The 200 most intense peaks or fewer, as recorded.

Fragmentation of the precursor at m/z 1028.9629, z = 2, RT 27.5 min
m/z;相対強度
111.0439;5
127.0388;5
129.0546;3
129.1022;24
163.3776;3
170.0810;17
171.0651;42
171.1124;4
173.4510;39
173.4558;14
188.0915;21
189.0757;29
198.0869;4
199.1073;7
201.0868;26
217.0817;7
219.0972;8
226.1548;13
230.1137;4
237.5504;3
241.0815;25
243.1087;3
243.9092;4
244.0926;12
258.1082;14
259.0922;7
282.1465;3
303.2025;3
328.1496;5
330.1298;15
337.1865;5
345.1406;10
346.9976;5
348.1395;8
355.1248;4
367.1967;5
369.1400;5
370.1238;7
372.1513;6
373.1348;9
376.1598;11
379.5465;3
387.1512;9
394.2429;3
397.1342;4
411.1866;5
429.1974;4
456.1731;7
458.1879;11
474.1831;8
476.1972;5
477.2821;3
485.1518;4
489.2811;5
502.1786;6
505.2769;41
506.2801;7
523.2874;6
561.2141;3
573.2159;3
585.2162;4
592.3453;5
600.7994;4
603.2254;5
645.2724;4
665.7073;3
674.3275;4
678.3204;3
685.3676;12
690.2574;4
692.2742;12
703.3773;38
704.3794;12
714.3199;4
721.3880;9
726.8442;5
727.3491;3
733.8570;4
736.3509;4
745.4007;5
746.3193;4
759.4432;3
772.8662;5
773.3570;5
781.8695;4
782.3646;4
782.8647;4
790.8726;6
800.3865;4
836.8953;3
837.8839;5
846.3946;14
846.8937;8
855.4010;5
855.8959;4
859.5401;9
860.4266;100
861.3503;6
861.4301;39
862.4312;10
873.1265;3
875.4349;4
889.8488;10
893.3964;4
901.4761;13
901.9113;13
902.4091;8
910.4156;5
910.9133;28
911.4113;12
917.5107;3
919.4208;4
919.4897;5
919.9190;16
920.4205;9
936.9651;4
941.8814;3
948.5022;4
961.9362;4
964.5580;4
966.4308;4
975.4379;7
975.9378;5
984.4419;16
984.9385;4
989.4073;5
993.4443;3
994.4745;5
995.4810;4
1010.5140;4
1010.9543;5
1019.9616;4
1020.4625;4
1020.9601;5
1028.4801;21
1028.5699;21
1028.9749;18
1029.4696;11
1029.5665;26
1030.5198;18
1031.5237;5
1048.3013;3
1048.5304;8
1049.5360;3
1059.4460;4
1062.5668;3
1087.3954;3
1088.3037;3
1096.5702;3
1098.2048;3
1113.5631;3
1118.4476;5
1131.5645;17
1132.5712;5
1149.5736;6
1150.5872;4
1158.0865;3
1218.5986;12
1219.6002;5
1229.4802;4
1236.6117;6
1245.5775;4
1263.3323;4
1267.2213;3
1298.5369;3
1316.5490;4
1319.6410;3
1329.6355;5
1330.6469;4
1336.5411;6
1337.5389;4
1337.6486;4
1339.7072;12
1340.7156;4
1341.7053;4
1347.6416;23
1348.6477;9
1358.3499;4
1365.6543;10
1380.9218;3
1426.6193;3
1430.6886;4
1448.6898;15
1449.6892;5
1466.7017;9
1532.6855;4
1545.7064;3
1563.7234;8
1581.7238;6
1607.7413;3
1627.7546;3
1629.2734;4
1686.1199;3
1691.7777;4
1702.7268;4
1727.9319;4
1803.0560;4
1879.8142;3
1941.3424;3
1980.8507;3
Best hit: EPKPAPTPTETSETN(+0.98)QEEA
Confidence: high
Mods: deamidation on N15; Elemental formula: C85H133N21O38; Monoisotopic mass: 2055.9120 Da; Precursor mass error: -0.4 ppm; Backbone bonds with an ion: 13 of 18; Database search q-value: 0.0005; Protein: Hydrogenase-4 component A, iron-sulfur cluster containing subunit (hyfA, A0AA86ANB0); Position in protein: 200-218; Organism: Sulfurospirillum multivorans; Precursor neutral mass: 2055.911 Da; Residues the ladder does not order: E1-K3, P4-A5, P6-T7, P8-T9
Peak annotations: b5-18 505.28, b7-18 703.38, b17-18^2 910.91, y2-18 201.09, int. EE-18 241.08, b13-18 1347.64, b11-18 1131.56, b17^2 919.92, b18^2 984.44, y3-18 330.13, b14-18 1448.69, b16-18^2 846.39, int. QE 258.11, int. PK 226.15, b9-18 901.48, int. N(+0.98)Q 244.09, b12-18 1218.60, b17-18^2 iso1 911.41, y6 692.27, b7-18 iso1 704.38, y4-18 458.19, int. TN(+0.98)Q 345.14, b13 1365.65, b14 1466.70, b13-18 iso1 1348.65, int. QEE 387.15, b17^2 iso1 920.42, b7 721.39, int. N(+0.98)QE 373.13, int. ETN(+0.98)Q 474.18, b10 1048.53, b15-18 1563.72, y2 219.10, y3 348.14, b16-18^2 iso1 846.89, a2 199.11, int. EE 259.09, b5-18 iso1 506.28, b18-18^2 975.44, int. SE 217.08, b5 523.29, int. N(+0.98)QEE 502.18, y12 1336.54, b11 1149.57, b15 1581.72, b12 1236.61, b3-18 337.19, int. PAPT 367.20, int. QEE-18 369.14, b14-18 iso1 1449.69, b12-18 iso1 1219.60, b9 919.49, b16^2 855.40, b11-18 iso1 1132.57, int. PKPAPT 592.35, precursor-18^2 iso2 1020.96, b18-18^2 iso1 975.94, y4 476.20, int. PTE 328.15, b13-18^2 674.33, b14^2 733.86, b15-18^2 iso1 782.86, precursor-18^2 1019.96, int. TPTE 429.20, b15-18^2 782.36, b18^2 iso1 984.94, b11 iso1 1150.59, b16^2 iso1 855.90, y12 iso1 1337.54, int. QE-28 230.11, int. PTETSE 645.27, precursor-18^2 iso1 1020.46, b16-18 1691.78, y16 1702.73, int. N(+0.98)QE-18 355.12, int. PKPA 394.24, y5-18 573.22, b10 iso1 1049.54

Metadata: The study covers Sulfurospirillum multivorans and Sulfurospirillum cavolei NBRC 109482. Experimental condition: material: cells; extract: crude extract, short SDS gel cleanup. Digestion was done with trypsin. Spectra were acquired by HCD fragmentation; the instrument was Orbitrap Fusion.